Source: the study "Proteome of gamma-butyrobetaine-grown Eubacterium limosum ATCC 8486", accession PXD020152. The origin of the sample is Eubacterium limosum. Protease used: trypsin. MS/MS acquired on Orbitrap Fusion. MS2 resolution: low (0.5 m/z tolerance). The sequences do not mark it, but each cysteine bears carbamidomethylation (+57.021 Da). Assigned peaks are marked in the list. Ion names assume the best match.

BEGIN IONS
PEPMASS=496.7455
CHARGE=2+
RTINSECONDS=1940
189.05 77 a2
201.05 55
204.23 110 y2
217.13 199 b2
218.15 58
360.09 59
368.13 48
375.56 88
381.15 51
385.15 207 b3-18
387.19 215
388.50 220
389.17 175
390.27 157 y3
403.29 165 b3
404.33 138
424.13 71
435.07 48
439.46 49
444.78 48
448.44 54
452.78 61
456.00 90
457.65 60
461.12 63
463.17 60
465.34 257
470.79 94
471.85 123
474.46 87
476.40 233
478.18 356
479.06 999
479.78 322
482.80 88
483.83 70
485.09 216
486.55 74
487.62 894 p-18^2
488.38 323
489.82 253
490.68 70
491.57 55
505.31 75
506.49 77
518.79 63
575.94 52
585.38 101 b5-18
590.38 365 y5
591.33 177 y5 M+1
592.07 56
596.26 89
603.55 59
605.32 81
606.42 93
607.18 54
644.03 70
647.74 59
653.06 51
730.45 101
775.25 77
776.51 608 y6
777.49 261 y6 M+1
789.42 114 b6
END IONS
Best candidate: DTWSLWGK
Confidence in the match: almost certain
Modifications: none | Error: +0.1 ppm | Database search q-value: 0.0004 | Residues whose order the peaks leave open: D1-T2, S4-L5, G7-K8